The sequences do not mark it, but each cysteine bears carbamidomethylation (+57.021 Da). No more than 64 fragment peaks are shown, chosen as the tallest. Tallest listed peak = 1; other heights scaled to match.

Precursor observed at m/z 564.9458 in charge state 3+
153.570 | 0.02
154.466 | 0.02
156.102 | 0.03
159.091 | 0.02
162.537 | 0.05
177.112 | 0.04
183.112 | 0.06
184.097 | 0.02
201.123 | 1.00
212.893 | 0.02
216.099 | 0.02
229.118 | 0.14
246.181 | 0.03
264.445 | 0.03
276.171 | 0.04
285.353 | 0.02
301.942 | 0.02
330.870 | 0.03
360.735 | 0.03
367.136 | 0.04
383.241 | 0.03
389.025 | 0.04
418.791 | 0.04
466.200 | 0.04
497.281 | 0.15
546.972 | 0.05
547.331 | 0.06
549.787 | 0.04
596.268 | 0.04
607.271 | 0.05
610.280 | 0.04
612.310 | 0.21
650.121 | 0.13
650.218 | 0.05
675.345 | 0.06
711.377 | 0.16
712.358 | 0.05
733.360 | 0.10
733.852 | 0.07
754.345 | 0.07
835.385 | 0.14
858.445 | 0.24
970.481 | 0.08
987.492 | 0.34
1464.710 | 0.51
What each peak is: 201.123 = a2, 229.118 = b2, 246.181 = y2, 276.171 = int FK, 367.136 = int DNH, 383.241 = y3, 466.200 = int VDNH, 497.281 = y4, 549.787 = y9-NH3 2+, 612.310 = y5, 675.345 = y11 2+, 711.377 = y6, 835.385 = b7, 858.445 = y7, 987.492 = y8, 1464.710 = y12
Match: DLDSFKEFVDNHVK, probability 99%
PTMs: none
Chemical formula: C76H113N19O25
Mass error: +0.0 ppm
Share of listed intensity explained: 71%
Bond coverage: 9 of 13
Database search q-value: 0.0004
Measured neutral mass: 1691.816 Da

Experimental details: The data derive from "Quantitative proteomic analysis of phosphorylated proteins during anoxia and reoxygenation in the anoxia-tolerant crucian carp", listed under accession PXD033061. The sample originates from Carassius carassius. Experimental condition: material: brain; extract: phosphopeptides (TiO2 enrichment). Proteins were proteolysed with trypsin. MS used: Q Exactive.